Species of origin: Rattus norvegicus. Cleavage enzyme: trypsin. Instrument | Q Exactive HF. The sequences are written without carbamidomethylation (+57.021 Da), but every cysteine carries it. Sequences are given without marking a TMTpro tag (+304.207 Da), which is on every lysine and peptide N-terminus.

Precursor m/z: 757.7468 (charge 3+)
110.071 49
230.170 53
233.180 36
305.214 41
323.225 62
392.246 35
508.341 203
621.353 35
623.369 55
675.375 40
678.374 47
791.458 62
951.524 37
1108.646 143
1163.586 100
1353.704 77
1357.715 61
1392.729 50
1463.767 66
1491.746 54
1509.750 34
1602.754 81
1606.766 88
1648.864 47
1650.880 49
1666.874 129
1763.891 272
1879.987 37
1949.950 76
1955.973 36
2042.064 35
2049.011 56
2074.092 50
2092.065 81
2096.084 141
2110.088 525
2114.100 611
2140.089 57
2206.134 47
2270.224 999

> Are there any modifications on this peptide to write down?
The answer is no.

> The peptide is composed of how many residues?
It has 15 residues.

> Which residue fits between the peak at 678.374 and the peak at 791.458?
A difference of 113.084 is observed; it matches leucine or isoleucine (L/I), residue mass 113.084.

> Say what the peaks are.
508.341 y(2) +GK, 623.369 y(3) +D, 1108.646 y(7), 1650.880 y(12), 1879.987 y(14) +TQ, 392.246 b(1) +S, 621.353 b(3) +TQ, 678.374 b(4) +G, 791.458 b(5) +L, 1163.586 b(8) +QED, 1648.864 b(12), 1763.891 b(13) +D, 305.214 tag ion

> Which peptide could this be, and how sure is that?
STQGLQEDVMVRDGK (prob. 0.99)

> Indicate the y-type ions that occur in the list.
y2, y3, y7, y12 and y14.

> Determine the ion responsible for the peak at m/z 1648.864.
Assignment for m/z 1648.864: b(12), i.e. the first 12 residues (STQGLQEDVMVR), charge 1+.

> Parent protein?
A-kinase anchoring protein 5 (Akap5, A0ABK0M644), residues 178 to 192.

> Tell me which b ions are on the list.
b1, b3, b4, b5, b8, b12 and b13.